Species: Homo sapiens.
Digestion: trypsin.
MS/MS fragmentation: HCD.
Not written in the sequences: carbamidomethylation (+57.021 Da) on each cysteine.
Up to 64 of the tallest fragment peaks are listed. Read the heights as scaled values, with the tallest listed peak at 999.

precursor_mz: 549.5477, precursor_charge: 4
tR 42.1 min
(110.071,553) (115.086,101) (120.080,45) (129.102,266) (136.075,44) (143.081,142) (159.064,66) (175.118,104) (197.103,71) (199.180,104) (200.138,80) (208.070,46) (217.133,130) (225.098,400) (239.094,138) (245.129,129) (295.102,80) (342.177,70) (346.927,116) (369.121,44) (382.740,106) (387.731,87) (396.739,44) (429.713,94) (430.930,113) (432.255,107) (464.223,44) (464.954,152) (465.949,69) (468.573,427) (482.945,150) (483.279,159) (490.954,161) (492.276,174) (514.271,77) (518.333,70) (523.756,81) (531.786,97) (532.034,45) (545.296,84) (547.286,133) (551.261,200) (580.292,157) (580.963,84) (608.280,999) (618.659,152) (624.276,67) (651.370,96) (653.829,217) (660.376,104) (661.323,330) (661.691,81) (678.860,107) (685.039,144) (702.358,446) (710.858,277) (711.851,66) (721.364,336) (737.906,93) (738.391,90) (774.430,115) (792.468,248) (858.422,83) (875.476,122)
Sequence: AAAKLLSHPFLSTHLGSSMAR (prob. 99%)
Molecular formula: C97H159N29O27S
Monoisotopic mass: 2194.1681 Da
Mass error: -2.9 ppm
Intensity explained: 63%
Organism: Homo sapiens
Stretches of unproven order: A3-K4, L6-H8, S12-T13, S18-A20
Fragment assignments:
immonium H: 110.071
a2: 115.086
immonium F: 120.080
b2: 143.081
y1: 175.118
int. SH-CO: 197.103
int. AK: 200.138
int. PF-CO: 217.133
int. SH: 225.098
int. PF: 245.129
b8-H2O^2+: 387.731
b8^2+: 396.739
y8^2+: 429.713
y4: 464.223
y13^3+: 468.573
b14^3+: 492.276
y10^2+: 523.756
y20^4+: 531.786
y20^4+ iso1: 532.034
parent-NH3^4+: 545.296
y5: 551.261
y11^2+: 580.292
y16^3+: 580.963
y6: 608.280
y17^3+: 618.659
y12^2+: 653.829
b13-H2O^2+: 660.376
y19^3+: 685.039
y13^2+: 702.358
y7: 721.364
b14^2+: 737.906
b8: 792.468
y8: 858.422